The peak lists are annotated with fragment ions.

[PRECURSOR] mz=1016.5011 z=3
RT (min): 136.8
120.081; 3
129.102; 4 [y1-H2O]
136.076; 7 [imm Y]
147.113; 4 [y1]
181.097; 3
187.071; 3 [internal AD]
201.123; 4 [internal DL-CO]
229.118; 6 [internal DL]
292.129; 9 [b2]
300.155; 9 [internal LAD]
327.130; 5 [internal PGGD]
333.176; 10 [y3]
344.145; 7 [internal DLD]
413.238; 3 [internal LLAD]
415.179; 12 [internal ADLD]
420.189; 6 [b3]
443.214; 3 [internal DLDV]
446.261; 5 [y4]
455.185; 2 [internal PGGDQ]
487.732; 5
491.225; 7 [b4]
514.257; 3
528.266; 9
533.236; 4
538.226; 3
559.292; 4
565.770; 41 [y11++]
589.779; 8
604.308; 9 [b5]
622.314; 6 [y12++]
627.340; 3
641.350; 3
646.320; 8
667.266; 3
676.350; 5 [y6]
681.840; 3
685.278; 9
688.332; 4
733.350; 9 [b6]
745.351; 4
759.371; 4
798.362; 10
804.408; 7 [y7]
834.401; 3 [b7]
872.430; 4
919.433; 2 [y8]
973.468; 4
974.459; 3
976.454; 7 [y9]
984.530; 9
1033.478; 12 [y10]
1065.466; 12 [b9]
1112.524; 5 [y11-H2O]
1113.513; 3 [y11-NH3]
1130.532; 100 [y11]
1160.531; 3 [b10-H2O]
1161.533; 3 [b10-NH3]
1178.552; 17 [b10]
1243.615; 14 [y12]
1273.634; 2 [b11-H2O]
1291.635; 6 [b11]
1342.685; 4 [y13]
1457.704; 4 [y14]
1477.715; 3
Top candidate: YQQALETC(cam)ALLADLDVLPGGDQTEIGEK
How sure: near certain, 99%
Mods: carbamidomethylation on C8; Calculated mass: 3046.4805 Da; Precursor error: +0.3 ppm; Explained intensity: 77%; Cleavages seen: 21 of 27; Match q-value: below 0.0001; Protein's organism: Mus musculus; Neutral mass: 3046.481 Da

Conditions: The sample under study is from Mus musculus. Experimental condition: genotype: wild type; material: spleen; extract: integral membrane fraction (carbonate-extracted); time: adult. Digestion was done with trypsin.